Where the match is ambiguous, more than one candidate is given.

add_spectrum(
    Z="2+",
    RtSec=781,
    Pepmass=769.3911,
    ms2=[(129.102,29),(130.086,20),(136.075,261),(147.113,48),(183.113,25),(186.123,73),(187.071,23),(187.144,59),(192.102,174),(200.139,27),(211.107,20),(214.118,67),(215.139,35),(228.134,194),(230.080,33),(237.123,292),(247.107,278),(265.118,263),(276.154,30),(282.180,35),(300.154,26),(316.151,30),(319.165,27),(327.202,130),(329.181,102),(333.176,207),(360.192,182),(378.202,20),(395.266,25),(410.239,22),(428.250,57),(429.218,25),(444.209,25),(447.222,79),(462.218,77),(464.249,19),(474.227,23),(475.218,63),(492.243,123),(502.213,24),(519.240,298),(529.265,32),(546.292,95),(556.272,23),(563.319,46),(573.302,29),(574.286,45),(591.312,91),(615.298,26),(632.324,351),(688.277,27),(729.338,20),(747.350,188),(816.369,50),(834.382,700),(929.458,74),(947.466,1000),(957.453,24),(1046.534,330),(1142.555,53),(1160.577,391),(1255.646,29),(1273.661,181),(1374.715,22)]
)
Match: YTLNVLSDLGEGEK
Estimated probability: 99%
Lower-ranked matches: none in contention
Mass error: +0.3 ppm
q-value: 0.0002
Precursor neutral mass: 1536.768 Da
Order not shown by the fragments: none
Peak assignments: 129.102 is y1-H2O; 130.086 is y1-NH3; 136.075 is immonium Y; 147.113 is y1; 186.123 is internal-NV-CO; 187.071 is internal-GE; 187.144 is internal-TL-CO; 200.139 is internal-LN-CO; 214.118 is internal-NV; 215.139 is internal-TL; 228.134 is internal-LN; 237.123 is a2; 247.107 is b2-H2O; 265.118 is b2; 276.154 is y2; 300.154 is internal-LGE; 316.151 is y3-NH3; 327.202 is internal-LNV; 329.181 is internal-TLN; 333.176 is y3; 360.192 is b3-H2O; 378.202 is b3; 428.250 is internal-TLNV; 444.209 is y4-H2O; 462.218 is y4; 464.249 is a4; 475.218 is b4-NH3; 492.243 is b4; 502.213 is y5-NH3; 519.240 is y5; 563.319 is a5; 573.302 is b5-H2O; 574.286 is b5-NH3; 591.312 is b5; 615.298 is y6-NH3; 632.324 is y6; 729.338 is y7-H2O; 747.350 is y7; 816.369 is y8-H2O; 834.382 is y8; 929.458 is y9-H2O; 947.466 is y9; 1046.534 is y10; 1160.577 is y11; 1255.646 is y12-H2O; 1273.661 is y12; 1374.715 is y13

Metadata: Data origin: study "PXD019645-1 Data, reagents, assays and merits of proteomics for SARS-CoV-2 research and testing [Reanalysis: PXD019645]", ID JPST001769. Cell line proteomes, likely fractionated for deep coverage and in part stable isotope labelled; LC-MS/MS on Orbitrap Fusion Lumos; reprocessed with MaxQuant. Digestion: trypsin. The mass spectrometer used for acquisition was Orbitrap Fusion Lumos.